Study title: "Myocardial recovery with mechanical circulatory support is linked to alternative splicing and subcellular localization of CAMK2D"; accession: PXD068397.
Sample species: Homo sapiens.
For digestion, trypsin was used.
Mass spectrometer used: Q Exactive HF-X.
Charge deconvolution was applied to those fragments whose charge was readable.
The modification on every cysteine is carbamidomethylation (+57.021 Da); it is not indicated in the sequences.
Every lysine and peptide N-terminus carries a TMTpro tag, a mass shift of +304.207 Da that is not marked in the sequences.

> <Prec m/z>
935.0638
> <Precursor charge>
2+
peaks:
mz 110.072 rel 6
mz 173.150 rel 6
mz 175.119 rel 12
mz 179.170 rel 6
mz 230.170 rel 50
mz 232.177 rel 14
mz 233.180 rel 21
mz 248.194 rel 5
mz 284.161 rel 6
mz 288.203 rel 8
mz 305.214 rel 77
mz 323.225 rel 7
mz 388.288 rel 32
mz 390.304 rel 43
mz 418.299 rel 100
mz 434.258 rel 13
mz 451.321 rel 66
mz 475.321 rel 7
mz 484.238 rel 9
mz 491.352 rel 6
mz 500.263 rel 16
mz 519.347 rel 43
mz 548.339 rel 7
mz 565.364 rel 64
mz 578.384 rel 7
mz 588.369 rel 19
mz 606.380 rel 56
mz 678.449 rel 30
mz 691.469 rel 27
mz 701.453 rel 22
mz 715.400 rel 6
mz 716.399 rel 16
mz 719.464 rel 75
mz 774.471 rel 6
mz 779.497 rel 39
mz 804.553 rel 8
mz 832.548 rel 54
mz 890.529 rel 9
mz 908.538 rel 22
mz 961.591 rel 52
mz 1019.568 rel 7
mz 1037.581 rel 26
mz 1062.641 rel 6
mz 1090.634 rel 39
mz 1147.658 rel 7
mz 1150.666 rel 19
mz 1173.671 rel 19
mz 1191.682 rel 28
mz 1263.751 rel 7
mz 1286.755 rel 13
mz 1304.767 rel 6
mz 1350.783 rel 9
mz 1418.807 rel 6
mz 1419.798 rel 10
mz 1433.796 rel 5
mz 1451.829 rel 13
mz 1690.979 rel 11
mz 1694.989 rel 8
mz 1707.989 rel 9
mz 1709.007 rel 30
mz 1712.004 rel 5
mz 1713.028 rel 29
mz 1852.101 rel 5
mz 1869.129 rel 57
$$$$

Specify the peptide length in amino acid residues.
Number of residues: 11.

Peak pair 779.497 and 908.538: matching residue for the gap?
Gap: 129.041 | Match: glutamate (E) | Residue mass: 129.043

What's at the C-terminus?
Lysine [K].

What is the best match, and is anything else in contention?
LTSLLEETLNK
Match confidence: 99%
Other contenders: none in contention

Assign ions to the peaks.
418.30 is b1; 305.21 is intact tag; 719.46 is b4; 451.32 is y1; 565.36 is y2; 1869.13 is precursor; 606.38 is b3; 832.55 is b5; 961.59 is b6; 390.30 is a1; 519.35 is b2; 779.50 is y4; 1090.63 is b7; 678.45 is y3; 1191.68 is b8; 691.47 is a4; 1037.58 is y6; 908.54 is y5; 701.45 is b4-H2O; 1173.67 is b8-H2O; 588.37 is b3-H2O; 1150.67 is y7; 1451.83 is y10; 1286.76 is b9-H2O; 890.53 is y5-H2O; 1350.78 is y9; 804.55 is a5; 1263.75 is y8; 578.38 is a3; 548.34 is y2-NH3; 1019.57 is y6-H2O; 1418.81 is b10; 1304.77 is b9; 1062.64 is a7; 491.35 is a2

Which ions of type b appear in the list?
b1, b2, b3, b4, b5, b6, b7, b8, b9 and b10.